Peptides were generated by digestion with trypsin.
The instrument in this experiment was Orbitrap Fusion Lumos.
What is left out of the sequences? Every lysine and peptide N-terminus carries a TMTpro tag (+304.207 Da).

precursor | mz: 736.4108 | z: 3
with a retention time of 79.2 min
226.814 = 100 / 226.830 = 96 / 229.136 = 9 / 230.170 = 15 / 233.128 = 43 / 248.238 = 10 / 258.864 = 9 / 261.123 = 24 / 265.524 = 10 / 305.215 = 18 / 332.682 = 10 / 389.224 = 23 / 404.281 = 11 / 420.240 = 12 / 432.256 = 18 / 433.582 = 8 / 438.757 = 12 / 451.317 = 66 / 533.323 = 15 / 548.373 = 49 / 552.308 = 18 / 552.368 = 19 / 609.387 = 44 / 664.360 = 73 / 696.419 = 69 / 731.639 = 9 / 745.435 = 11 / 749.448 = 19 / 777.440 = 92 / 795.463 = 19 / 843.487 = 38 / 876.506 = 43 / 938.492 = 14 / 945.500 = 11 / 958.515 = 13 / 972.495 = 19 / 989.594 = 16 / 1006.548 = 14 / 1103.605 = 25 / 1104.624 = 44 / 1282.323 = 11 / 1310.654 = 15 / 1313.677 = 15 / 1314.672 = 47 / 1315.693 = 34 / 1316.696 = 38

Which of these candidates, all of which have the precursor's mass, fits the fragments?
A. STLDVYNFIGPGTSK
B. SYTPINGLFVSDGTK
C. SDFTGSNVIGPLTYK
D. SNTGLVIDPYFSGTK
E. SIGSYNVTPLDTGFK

Answer: D
Matched b and y fragment ions: 2 for A, 3 for B, 2 for C, 13 for D and 1 for E.

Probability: 99%
Ions assigned:
* 233.128 = int(PY-CO)
* 261.123 = int(PY)
* 305.215 = tag ion
* 451.317 = y1
* 552.308 = y7^2
* 552.368 = y2
* 609.387 = y3
* 664.360 = b4
* 696.419 = y4
* 749.448 = a5
* 777.440 = b5
* 843.487 = y5
* 876.506 = b6
* 989.594 = b7
* 1006.548 = y6
* 1103.605 = y7
* 1104.624 = b8
* 1314.672 = y9-NH3